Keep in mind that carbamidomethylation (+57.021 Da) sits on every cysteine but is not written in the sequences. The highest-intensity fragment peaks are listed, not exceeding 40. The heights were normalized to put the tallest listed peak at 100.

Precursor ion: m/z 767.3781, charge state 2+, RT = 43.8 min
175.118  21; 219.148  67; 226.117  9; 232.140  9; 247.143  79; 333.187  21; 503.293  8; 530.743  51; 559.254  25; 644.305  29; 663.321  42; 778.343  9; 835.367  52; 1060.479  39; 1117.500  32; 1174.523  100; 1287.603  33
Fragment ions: 175.118 y1, 232.140 y2, 333.187 y3, 503.293 y5, 663.321 y6, 778.343 y7, 835.367 y8, 1060.479 y10, 530.743 y10 2+, 1117.500 y11, 559.254 y11 2+, 1174.523 y12, 1287.603 y13, 644.305 y13 2+, 247.143 b2, 219.148 a2, 226.117 PQ internal
Best hit: FVIGGPQGDCGLTGR
ID confidence: confident, 99%
PTMs: only the fixed ones
Formula: C65H104N20O21S
Precursor error: +0.7 ppm
Intensity explained: 100%
Backbone bonds with an ion: 11 of 14
Precursor neutral mass: 1532.742 Da
Order not shown by the fragments: F1-V2, P6-Q7, G11-L12

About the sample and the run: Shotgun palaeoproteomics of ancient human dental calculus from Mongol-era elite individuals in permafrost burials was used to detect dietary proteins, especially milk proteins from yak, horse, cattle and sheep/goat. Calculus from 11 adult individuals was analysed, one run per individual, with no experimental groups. Sample details: organism: Homo sapiens; material: dental calculus (archaeological); extract: SP3 protein extraction, trypsin digest. Digestion of the proteins employed trypsin.